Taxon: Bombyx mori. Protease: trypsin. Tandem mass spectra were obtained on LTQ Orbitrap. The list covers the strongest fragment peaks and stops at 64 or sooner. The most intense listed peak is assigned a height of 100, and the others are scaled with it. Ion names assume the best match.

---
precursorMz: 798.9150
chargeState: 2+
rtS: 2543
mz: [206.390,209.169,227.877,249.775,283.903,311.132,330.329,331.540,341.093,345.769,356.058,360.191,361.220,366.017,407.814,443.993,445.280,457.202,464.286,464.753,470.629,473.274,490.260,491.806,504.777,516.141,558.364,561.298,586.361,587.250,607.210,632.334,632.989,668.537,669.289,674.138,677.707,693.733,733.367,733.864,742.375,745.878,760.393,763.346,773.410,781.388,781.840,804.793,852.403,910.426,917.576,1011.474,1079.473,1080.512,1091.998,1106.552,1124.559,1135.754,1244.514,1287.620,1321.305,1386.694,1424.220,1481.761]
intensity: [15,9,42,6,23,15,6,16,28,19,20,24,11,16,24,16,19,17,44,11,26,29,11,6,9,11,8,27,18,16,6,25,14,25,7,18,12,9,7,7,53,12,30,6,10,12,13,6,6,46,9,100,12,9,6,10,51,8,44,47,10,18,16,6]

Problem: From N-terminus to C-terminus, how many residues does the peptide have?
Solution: Number of residues: 14.

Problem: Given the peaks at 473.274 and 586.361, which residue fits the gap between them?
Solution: Subtraction gives 113.087, which matches the residue mass of leucine or isoleucine (L/I) (113.084).

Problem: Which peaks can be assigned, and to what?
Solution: {"1011.474": "y9", "742.375": "y13^2", "1124.559": "y10", "1287.620": "y11", "910.426": "y8", "473.274": "b4", "561.298": "y5", "632.334": "y6", "360.191": "int(PVY)", "445.280": "a4", "586.361": "b5", "1386.694": "y12", "361.220": "y3", "490.260": "y4", "1106.552": "y10-H2O", "558.364": "a5", "733.864": "y13-NH3^2", "733.367": "y13-H2O^2"}

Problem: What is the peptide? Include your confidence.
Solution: IPVYLTDYAAEVSR [firm, 99%]

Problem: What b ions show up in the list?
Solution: b4 and b5.

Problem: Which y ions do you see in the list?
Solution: y3, y4, y5, y6, y8, y9, y10, y11, y12 and y13.

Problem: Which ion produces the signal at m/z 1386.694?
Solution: Ion: y12. m/z: 1386.694. Corresponds to the last 12 residues (VYLTDYAAEVSR), charge 1+.